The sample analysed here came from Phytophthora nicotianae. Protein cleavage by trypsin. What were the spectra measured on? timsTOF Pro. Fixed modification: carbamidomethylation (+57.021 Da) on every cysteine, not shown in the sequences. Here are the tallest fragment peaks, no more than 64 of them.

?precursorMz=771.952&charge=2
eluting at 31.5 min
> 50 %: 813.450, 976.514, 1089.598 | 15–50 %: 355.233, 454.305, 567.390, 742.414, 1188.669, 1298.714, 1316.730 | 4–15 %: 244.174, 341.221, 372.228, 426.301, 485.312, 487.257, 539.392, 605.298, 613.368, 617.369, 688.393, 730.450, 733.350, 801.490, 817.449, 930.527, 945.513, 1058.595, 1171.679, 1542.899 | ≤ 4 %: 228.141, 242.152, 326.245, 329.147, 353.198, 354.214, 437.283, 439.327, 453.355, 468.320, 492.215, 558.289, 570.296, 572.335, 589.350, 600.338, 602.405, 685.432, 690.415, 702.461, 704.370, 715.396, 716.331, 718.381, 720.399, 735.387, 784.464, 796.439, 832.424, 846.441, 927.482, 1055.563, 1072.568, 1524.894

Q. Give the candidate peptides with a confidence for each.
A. LLQVLYAEQIQPK - 0.99

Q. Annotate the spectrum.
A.
976.51 y_8
1089.60 y_9
813.45 y_7
1188.67 y_10
355.23 b_3
1298.71 y_11-H2O
742.41 y_6
454.31 b_4
1316.73 y_11
567.39 b_5
730.45 b_6
613.37 y_5
539.39 a_5
341.22 LQV internal
801.49 b_7
372.23 y_3
1058.60 b_9
1171.68 b_10
1542.90 precursor
485.31 y_4
930.53 b_8
702.46 a_6
1072.57 y_9-NH3
492.22 YAEQ internal
242.15 LQ internal
329.15 AEQ internal
354.21 y_3-H2O
784.46 b_7-NH3
437.28 b_4-NH3